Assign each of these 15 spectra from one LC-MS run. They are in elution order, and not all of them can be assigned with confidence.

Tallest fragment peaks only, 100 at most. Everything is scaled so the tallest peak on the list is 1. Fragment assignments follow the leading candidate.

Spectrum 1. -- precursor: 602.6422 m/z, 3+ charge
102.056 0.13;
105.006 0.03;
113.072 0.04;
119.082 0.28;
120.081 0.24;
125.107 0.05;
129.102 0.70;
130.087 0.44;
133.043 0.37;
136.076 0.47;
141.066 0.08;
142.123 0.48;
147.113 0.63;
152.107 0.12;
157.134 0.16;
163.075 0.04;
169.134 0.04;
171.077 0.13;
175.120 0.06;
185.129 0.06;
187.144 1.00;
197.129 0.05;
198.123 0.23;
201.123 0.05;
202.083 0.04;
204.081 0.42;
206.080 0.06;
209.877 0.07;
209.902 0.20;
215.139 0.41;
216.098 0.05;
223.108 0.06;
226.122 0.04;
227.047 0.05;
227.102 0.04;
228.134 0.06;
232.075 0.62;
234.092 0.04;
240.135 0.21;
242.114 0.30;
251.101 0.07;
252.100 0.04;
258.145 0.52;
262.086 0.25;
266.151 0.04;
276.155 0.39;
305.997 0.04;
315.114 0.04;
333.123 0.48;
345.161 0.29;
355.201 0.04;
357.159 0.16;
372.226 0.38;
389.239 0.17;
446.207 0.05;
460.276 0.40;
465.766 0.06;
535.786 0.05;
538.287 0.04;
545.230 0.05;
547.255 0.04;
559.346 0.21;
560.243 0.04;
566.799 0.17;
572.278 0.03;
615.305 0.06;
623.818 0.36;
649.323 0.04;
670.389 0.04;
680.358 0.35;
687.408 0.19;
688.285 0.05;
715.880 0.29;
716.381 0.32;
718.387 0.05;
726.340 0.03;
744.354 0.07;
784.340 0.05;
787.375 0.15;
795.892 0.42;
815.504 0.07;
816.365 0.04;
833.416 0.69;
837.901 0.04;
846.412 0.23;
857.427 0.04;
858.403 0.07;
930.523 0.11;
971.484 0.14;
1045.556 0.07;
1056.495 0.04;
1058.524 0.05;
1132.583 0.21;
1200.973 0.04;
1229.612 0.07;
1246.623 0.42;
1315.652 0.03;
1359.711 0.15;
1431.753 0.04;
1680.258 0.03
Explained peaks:
ion	m/z
y1	147.113
y2	276.155
y3	389.239
y4	460.276
y5	559.346
y6	687.408
y7	815.504
y8	930.523
y8 2+	465.766
y9	1045.556
y10	1132.583
y10 2+	566.799
y11	1246.623
y11 2+	623.818
y12	1359.711
y12 2+	680.358
y13 2+	715.880
y14 2+	795.892
y15 2+	846.412
b2	215.139
b4	446.207
y1-H2O	129.102
y1-NH3	130.087
y2-H2O	258.145
y11-NH3	1229.612
y11-NH3 2+	615.305
y14-NH3 2+	787.375
y15-NH3 2+	837.901
b2-H2O	197.129
b3-H2O	357.159
a2	187.144
internal-AI-CO	157.134
internal-AI	185.129
internal-NS	202.083
internal-C(+57.02)A-CO	204.081
internal-IN	228.134
internal-C(+57.02)A	232.075
internal-TC(+57.02)-CO	234.092
internal-TC(+57.02)	262.086
internal-TC(+57.02)A-H2O	315.114
internal-TC(+57.02)A	333.123
internal-C(+57.02)AI	345.161
Imm-E	102.056
Imm-C(cam)	133.043
y13 2+ isotope	716.381
Candidate peptides:
1. ITC(+57.02)AINSDDKQVAIEK with an M+1 precursor, 99%
Modified residues: carbamidomethylation on C3
Source protein: Aspartokinase (lysC, Q188C0)
Neutral mass: 1804.905 Da (M+1 peak)
Residues whose order the peaks leave open: none

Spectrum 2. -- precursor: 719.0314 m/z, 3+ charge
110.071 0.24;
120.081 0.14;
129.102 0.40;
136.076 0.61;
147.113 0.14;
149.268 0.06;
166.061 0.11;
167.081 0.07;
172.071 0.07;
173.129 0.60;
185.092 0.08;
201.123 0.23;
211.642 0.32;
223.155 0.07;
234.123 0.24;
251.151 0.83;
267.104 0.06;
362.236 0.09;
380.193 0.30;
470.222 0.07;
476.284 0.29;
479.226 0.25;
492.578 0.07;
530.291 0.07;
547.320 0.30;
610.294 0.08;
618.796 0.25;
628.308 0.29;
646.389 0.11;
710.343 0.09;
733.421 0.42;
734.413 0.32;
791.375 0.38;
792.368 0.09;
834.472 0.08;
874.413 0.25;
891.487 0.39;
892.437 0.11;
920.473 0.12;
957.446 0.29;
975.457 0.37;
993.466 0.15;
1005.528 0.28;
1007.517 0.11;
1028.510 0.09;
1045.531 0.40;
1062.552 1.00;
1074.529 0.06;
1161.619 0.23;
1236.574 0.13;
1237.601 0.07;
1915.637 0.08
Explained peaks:
ion	m/z
y1	147.113
y3	362.236
y4	476.284
y5	547.320
y6	646.389
y7	733.421
y8	834.472
y9	891.487
y10	1005.528
y11	1062.552
y12	1161.619
b2	251.151
b3	380.193
b5	628.308
b6	791.375
b8	993.466
y1-H2O	129.102
y5-NH3	530.291
y11-NH3	1045.531
b5-H2O	610.294
b7-H2O	874.413
b8-H2O	975.457
b9-H2O	1074.529
a2	223.155
internal-GN	172.071
internal-TV-CO	173.129
internal-TV	201.123
Imm-H	110.071
Imm-F	120.081
Imm-Y	136.076
Candidate peptides:
1. LHETFYTTVGNGTSVANSKK with an M+1 precursor, 99%
Modified residues: none
Source protein: Glycine reductase complex component B gamma subunit (Selenocysteine) (grdB, Q185M3)
Neutral mass: 2154.072 Da (M+1 peak)
Residues whose order the peaks leave open: L1-H2, T4-F5, S18-K19

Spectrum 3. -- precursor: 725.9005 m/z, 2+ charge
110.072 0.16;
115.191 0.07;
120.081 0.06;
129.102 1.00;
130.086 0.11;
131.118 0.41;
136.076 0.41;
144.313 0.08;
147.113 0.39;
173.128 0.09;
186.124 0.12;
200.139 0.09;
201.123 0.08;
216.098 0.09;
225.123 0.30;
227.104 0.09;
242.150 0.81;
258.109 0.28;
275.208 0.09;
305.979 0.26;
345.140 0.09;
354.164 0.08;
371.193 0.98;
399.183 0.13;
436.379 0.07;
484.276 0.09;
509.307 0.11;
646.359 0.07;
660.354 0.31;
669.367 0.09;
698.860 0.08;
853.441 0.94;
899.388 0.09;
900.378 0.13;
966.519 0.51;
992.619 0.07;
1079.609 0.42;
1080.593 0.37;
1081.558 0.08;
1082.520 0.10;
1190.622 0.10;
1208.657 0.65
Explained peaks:
ion	m/z
y1	147.113
y2	275.208
y4	509.307
y7	853.441
y8	966.519
y9	1079.609
y10	1208.657
b2	242.150
b3	371.193
b4	484.276
y1-H2O	129.102
y1-NH3	130.086
b2-NH3	225.123
b3-NH3	354.164
internal-LS-CO	173.128
internal-AK	200.139
internal-LS	201.123
internal-SQ	216.098
internal-QE	258.109
internal-SQE	345.140
Imm-Y	136.076
Candidate peptides:
1. IQELLSQEYAKK with an M+1 precursor, 99%
Modified residues: none
Source protein: Glutathione hydrolase proenzyme (ggt, Q18C54)
Neutral mass: 1449.786 Da (M+1 peak)
Residues whose order the peaks leave open: I1-Q2, S6-E8, Y9-A10

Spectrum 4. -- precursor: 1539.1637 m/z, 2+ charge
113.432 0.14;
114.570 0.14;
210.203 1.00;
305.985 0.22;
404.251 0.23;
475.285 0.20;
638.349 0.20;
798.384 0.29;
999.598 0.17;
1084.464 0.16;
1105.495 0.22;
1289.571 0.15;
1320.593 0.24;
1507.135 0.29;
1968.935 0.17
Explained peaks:
ion	m/z
y4	404.251
y5	475.285
y6	638.349
y7	798.384
y10	1105.495
y12	1320.593
Candidate peptides:
1. M(+15.99)KNNNLNC(+57.02)AATNC(+57.02)AYNTSGYC(+57.02)YAGSIK with an M+1 precursor, 50%
Neutral mass: 3076.313 Da (M+1 peak)

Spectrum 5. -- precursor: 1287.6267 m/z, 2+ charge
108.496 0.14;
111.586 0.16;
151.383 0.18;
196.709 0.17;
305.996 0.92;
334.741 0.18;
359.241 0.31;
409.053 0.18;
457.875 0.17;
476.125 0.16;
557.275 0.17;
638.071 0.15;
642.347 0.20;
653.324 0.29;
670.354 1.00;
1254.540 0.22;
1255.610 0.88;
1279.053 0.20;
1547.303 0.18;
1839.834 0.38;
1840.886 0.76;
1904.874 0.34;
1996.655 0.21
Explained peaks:
ion	m/z
y3	359.241
b5	557.275
b6	670.354
b16	1839.834
b6-NH3	653.324
Candidate peptides:
1. KDNQAIPQC(+57.02)TPEKEEAIM(+15.99)DALR with an M+1 precursor, 55%
2. KDNQAIPQ(+0.98)C(+57.02)TPEKEEAIM(+15.99)DALR, 5%
The 1 Da shift has two readings: isotope or deamidation.
Neutral mass: 2573.239 Da (M+1 peak)

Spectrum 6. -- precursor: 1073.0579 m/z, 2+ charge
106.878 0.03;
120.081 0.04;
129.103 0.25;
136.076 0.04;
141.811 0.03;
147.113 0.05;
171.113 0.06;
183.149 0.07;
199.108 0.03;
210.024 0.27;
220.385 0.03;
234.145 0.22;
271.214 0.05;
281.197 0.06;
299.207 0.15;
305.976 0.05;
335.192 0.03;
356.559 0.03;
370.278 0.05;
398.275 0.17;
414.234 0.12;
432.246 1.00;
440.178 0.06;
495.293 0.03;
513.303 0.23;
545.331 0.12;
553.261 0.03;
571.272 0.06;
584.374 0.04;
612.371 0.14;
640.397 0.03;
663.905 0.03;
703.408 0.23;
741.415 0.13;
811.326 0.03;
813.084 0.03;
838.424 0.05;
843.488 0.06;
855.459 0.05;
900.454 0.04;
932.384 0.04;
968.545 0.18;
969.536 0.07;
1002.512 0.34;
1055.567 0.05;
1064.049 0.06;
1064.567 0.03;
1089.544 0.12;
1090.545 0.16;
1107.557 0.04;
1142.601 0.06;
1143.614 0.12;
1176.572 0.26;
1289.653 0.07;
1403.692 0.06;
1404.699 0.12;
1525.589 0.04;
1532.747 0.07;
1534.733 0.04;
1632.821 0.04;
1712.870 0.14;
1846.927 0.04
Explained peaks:
ion	m/z
y1	147.113
y2	234.145
y3	335.192
y4	432.246
y5	545.331
y7	703.408
y10	1002.512
y11	1089.544
y12	1176.572
y13	1289.653
y14	1403.692
y15	1532.747
b3	299.207
b4	398.275
b5	513.303
b6	612.371
b7	741.415
b8	855.459
b9	968.545
b10	1055.567
b11	1142.601
b17	1712.870
y1-H2O	129.103
y4-H2O	414.234
b3-H2O	281.197
b5-H2O	495.293
b8-NH3	838.424
a3	271.214
a4	370.278
a6	584.374
parent-NH3 2+	1064.049
internal-AV	171.113
internal-PT	199.108
internal-PSDGTL	571.272
y11 isotope	1090.545
b11 isotope	1143.614
y14 isotope	1404.699
Candidate peptides:
1. KAVVDVENLSSPSDGTLPTSK with an M+1 precursor, 99%
Modified residues: none
Source protein: Protein translocase subunit SecA 1 (secA1, Q18CN0)
Neutral mass: 2144.101 Da (M+1 peak)
Residues whose order the peaks leave open: K1-V3, P12-D14, G15-T16

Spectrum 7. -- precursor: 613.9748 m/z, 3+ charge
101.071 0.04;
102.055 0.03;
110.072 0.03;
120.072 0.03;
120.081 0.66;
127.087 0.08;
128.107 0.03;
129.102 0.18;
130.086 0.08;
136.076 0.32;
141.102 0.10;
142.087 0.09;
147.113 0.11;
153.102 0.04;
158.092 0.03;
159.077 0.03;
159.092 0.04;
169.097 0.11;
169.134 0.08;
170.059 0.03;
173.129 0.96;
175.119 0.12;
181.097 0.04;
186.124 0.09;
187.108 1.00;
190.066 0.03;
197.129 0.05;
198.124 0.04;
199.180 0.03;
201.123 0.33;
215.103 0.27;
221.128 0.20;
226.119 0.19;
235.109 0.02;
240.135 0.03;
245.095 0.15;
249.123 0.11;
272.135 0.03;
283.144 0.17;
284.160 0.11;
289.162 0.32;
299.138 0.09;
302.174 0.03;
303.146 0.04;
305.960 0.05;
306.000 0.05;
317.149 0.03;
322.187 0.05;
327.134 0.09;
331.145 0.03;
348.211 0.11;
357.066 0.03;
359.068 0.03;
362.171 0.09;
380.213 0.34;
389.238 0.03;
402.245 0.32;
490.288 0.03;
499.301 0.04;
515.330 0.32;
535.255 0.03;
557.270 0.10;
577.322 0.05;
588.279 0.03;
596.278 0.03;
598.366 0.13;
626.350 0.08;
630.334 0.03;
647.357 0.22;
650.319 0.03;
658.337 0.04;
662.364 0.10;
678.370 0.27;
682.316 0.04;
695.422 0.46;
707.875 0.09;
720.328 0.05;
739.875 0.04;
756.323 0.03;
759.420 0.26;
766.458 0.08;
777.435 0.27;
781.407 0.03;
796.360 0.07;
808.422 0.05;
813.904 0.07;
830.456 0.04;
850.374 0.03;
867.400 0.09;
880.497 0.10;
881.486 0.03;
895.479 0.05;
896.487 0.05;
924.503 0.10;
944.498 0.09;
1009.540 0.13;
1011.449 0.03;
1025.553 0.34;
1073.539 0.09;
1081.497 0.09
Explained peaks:
ion	m/z
y1	175.119
y3	289.162
y4	402.245
y5	515.330
y6	662.364
y7	759.420
y7 2+	380.213
y8	830.456
y9	944.498
y10	1073.539
y12 2+	658.337
y13 2+	739.875
b2	215.103
b3	362.171
b9	1081.497
y1-NH3	158.092
y3-NH3	272.135
y6-CH4SO	598.366
y7-CH4SO	695.422
y7-CH4SO 2+	348.211
y8-CH4SO	766.458
y9-CH4SO	880.497
y10-CH4SO	1009.540
y13-CH4SO 2+	707.875
a2	187.108
Imm-E	102.055
Imm-F	120.081
Imm-Y	136.076
Candidate peptides:
1. DVFYGK(+57.02)ENAPM(+15.99)IIGGR, 70%
Neutral mass: 1838.903 Da

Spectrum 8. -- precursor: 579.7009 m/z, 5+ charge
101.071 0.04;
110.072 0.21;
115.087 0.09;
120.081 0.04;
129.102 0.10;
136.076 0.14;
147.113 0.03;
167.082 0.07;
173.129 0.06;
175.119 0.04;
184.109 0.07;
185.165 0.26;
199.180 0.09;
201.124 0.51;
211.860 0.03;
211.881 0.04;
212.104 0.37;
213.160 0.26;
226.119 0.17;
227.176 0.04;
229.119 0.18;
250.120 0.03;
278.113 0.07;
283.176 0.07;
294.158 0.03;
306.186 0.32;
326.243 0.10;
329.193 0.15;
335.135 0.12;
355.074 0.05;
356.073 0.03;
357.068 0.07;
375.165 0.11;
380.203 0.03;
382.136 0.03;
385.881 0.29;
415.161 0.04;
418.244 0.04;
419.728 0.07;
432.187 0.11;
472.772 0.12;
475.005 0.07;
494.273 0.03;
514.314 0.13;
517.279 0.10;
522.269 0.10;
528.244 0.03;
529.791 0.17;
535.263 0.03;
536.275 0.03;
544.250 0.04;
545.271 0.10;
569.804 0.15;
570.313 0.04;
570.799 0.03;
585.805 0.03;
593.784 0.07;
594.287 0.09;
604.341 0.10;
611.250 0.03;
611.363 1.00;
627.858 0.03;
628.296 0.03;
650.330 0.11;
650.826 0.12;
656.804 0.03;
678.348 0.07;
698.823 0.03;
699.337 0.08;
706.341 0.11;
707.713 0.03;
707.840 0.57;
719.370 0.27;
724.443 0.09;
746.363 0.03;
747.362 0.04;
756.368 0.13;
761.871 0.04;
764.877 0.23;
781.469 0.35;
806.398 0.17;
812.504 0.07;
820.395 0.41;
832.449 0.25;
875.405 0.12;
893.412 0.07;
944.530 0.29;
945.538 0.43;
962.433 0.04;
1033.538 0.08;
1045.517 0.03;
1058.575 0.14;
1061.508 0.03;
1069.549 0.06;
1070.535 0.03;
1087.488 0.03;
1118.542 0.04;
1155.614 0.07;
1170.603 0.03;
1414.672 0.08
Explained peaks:
ion	m/z
y1	175.119
y3	329.193
y5	514.314
y6	611.363
y6 2+	306.186
y7	724.443
y8	781.469
y9	944.530
y9 2+	472.772
y10	1058.575
y10 2+	529.791
y11	1155.614
y11 3+	385.881
y12 2+	627.858
b2	229.119
b5	522.269
b11	1033.538
b11 2+	517.279
b12	1170.603
b12 2+	585.805
b13 2+	650.330
b14	1414.672
b14 2+	707.840
b15 2+	756.368
b16 2+	820.395
y11-NH3 2+	569.804
b15-H2O 2+	747.362
a2	201.124
a5	494.273
internal-PN-CO	184.109
internal-LV-CO	185.165
internal-PN	212.104
internal-LV	213.160
internal-PQ	226.119
internal-NY-CO	250.120
internal-NY	278.113
internal-PGK	283.176
internal-VGH	294.158
internal-NYG	335.135
internal-PNY	375.165
internal-HED	382.136
internal-PNYG	432.187
internal-PNYGL	545.271
Imm-Q	101.071
Imm-H	110.072
Imm-Y	136.076
y9 isotope	945.538
Candidate peptides:
1. DLVGHGVGANLHEDPQVPNYGLPGKGPR with an M+1 precursor, 99%
Modified residues: none
Source protein: Methionine aminopeptidase (map1, Q18CI4)
Neutral mass: 2893.468 Da (M+1 peak)
Residues whose order the peaks leave open: D1-L2, V3-H5, G6-L11, G24-K25, G26-P27

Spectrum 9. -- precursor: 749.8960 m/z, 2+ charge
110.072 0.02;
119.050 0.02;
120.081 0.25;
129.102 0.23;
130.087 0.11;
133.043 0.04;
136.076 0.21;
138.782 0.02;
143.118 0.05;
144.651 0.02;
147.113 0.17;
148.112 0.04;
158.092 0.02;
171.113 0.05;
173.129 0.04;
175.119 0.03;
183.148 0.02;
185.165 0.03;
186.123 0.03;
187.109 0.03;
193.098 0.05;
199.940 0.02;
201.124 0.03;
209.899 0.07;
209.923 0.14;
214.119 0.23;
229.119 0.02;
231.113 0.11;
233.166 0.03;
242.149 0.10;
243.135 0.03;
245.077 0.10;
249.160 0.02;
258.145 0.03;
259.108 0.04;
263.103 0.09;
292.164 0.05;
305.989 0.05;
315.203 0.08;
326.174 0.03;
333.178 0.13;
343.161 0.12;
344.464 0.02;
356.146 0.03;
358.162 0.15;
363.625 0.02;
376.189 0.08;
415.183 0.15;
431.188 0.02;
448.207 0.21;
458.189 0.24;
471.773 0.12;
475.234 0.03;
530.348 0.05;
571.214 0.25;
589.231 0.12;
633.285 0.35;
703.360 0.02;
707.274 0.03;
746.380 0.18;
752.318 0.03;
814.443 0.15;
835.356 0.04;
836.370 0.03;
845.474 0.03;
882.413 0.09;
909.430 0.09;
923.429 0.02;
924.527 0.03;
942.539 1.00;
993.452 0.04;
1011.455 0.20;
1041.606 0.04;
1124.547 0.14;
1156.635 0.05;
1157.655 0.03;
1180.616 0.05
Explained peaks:
ion	m/z
y1	147.113
y8	942.539
y8 2+	471.773
y9	1041.606
y10	1156.635
b2	214.119
b3	343.161
b4	458.189
y1-H2O	129.102
y1-NH3	130.087
y8-H2O	924.527
a2	186.123
internal-LED	358.162
Candidate peptides:
1. (+43.01)-GLEDVPVTDINRK, 85%
Modified residues: carbamylation on the N-terminus
Source protein: CBS domain-containing protein (CD630_13560, Q18BL8)
Neutral mass: 1497.777 Da
Residues whose order the peaks leave open: G1-L2, P6-R12

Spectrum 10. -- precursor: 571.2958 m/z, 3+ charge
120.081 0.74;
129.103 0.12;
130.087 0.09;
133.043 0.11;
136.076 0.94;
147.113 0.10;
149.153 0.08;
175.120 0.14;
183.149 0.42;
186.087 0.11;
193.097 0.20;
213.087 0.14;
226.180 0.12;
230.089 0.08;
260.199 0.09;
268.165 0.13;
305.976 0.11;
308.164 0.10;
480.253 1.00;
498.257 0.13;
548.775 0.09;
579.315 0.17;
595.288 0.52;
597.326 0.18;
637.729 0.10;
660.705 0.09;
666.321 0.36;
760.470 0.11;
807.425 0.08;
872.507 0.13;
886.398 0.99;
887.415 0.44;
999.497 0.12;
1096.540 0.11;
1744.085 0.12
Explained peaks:
ion	m/z
y1	175.120
y4	480.253
y5	595.288
y6	666.321
y8	886.398
y9	999.497
y10	1096.540
y10 2+	548.775
b2-H2O	213.087
b5-H2O	498.257
b6-H2O	597.326
internal-PIG	268.165
Imm-F	120.081
Imm-Y	136.076
Candidate peptides:
1. ETIATVPIGYADGFTR with an M+1 precursor, 90%
Modified residues: none
Source protein: Alanine racemase (alr2, Q180W0)
Neutral mass: 1710.866 Da (M+1 peak)
Residues whose order the peaks leave open: E1-V6, G9-Y10, G13-T15

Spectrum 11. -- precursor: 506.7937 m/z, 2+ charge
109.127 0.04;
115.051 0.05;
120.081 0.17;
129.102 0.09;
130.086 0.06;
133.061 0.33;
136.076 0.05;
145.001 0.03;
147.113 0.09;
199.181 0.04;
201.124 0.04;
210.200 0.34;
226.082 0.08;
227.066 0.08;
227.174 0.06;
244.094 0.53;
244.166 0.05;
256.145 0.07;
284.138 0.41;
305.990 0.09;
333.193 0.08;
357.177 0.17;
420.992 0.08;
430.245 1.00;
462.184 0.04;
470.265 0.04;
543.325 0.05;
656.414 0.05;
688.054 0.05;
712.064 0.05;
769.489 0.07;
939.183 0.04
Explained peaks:
ion	m/z
y1	147.113
y2	333.193
y3	430.245
y4	543.325
y5	656.414
y6	769.489
b2	244.094
b3	357.177
b4	470.265
y1-H2O	129.102
y1-NH3	130.086
b2-H2O	226.082
b2-NH3	227.066
internal-LL-CO	199.181
internal-LL	227.174
internal-PW-CO	256.145
internal-PW	284.138
Candidate peptides:
1. N(+0.98)QLLIPWK, 80%
2. NQ(+0.98)LLIPWK, 15%
The site of the modification is ambiguous.
Source protein: Pyridoxal phosphate-dependent transferase (CD630_25020, Q182I8)
Neutral mass: 1011.573 Da

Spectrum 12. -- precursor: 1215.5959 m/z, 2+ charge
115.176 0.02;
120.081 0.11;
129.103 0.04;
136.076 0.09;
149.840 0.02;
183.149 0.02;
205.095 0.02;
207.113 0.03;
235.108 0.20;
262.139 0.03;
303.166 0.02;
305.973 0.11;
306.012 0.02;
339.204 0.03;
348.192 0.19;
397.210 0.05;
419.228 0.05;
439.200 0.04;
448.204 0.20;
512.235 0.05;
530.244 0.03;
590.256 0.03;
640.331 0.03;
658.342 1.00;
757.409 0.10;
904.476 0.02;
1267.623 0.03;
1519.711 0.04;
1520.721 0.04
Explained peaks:
ion	m/z
y2	262.139
y4	448.204
y6	658.342
y7	757.409
y8	904.476
b2	235.108
b3	348.192
y1-H2O	129.103
y6-H2O	640.331
a2	207.113
internal-PIGE	397.210
internal-PIGED	512.235
Imm-F	120.081
Imm-Y	136.076
Candidate peptides:
1. YAILATNYGSNDLEFVPIGEDK with an M+1 precursor, 40%
2. YAILATNYGSNDLEFVPLGEDK with an M+1 precursor, 40%
Mass alone cannot separate the I and L versions.
Neutral mass: 2429.177 Da (M+1 peak)

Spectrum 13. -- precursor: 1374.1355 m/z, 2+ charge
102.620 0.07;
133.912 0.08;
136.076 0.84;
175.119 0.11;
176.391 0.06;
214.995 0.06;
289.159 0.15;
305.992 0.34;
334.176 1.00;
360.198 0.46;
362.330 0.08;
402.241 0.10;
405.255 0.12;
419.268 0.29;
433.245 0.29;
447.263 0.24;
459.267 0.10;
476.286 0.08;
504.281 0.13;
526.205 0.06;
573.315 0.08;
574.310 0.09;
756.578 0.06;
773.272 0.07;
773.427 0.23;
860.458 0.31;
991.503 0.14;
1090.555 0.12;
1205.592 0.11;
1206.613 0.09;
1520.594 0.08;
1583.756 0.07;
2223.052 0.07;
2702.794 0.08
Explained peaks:
ion	m/z
y1	175.119
y2	289.159
y3	360.198
y4	459.267
y5	573.315
y7	773.427
y8	860.458
y9	991.503
y10	1090.555
y11	1205.592
b3	334.176
b4	447.263
a4	419.268
internal-GYIV	433.245
Imm-Y	136.076
Candidate peptides:
1. IGYIVAN(+0.98)GQMDDFDDVMSSLNVANR with an M+2 precursor, 65%
2. IGYIVANGQMDDFDDVMSSLNVANR with an M+3 precursor, 20%
The 1 Da shift has two readings: isotope or deamidation.
Source protein: Aminotransferase (CD630_28280, Q183R4)
Neutral mass: 2746.256 Da (M+2 peak)

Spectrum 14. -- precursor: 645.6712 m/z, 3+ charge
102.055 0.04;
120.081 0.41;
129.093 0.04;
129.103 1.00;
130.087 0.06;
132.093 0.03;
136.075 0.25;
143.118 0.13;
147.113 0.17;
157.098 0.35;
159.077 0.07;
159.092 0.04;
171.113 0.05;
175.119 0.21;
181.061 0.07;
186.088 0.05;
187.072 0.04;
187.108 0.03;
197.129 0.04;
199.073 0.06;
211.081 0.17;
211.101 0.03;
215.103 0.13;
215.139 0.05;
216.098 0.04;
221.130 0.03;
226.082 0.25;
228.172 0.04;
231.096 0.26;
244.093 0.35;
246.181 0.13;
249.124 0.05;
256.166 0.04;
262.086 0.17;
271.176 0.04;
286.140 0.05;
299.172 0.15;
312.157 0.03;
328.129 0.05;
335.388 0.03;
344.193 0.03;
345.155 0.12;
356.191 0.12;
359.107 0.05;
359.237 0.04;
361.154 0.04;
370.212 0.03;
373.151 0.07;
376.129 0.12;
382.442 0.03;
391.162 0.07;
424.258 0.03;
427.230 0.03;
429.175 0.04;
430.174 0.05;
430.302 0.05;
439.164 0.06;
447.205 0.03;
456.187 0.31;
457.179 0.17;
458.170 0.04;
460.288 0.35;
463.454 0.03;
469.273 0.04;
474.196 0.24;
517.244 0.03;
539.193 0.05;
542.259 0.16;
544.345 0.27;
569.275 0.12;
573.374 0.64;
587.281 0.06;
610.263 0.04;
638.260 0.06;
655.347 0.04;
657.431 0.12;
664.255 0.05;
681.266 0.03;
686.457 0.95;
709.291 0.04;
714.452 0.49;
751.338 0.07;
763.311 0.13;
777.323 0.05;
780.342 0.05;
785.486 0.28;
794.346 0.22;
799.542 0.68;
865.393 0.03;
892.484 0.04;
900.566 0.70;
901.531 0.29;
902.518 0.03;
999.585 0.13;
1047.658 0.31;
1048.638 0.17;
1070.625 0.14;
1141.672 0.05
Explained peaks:
ion	m/z
y1	147.113
y2	246.181
y4	430.302
y5	544.345
y6	657.431
y7	714.452
y8	785.486
y10	999.585
y11	1070.625
y12	1141.672
b1	157.098
b2	256.166
b3	370.212
b4	517.244
b6	794.346
b7	865.393
y1-NH3	130.087
b6-NH3	777.323
a1	129.103
a2	228.172
internal-DAG	244.093
internal-AVD	286.140
internal-INA	299.172
internal-AGIN	356.191
internal-VNM(+15.99)	361.154
internal-NM(+15.99)N	376.129
internal-NM(+15.99)NY	539.193
Imm-Y	136.075
Candidate peptides:
1. (+43.01)-IVNM(+15.99)NYAAVDAGINALVK, 90%
Modified residues: carbamylation on the N-terminus and oxidation on M4
Source protein: Pyruvate:ferredoxin oxidoreductase (pfo, Q183B6)
Neutral mass: 1933.992 Da
Residues whose order the peaks leave open: N5-Y6, V9-D10, A15-L16

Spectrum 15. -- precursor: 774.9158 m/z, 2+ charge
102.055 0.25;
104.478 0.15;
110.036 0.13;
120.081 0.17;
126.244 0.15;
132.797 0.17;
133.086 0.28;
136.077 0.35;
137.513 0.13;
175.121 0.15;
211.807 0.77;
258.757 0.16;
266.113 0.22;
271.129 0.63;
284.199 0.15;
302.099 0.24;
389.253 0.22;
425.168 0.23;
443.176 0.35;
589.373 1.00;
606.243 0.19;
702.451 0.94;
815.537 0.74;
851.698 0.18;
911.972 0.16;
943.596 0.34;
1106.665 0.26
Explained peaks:
ion	m/z
y1	175.121
y3	389.253
y5	589.373
y6	702.451
y7	815.537
y8	943.596
y9	1106.665
b2	271.129
b4	443.176
b5	606.243
b4-H2O	425.168
internal-EGD	302.099
Imm-E	102.055
Imm-Y	136.077
Candidate peptides:
1. (+27.99)-IEGDYQLLSLITR, 90%
Modified residues: formylation on the N-terminus
Source protein: Stage IV sporulation protein A (spoIVA, Q182W3)
Neutral mass: 1547.817 Da
Residues whose order the peaks leave open: I1-E2, G3-D4, S9-L10, I11-T12

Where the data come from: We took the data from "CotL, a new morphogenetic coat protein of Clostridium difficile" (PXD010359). Origin (species): Clostridioides difficile 630. Conditions of this sample: strain: 630; material: spores; extract: total spore proteins, urea 8 M. enzyme=trypsin. Note that the data were acquired on Q Exactive HF with HCD fragmentation.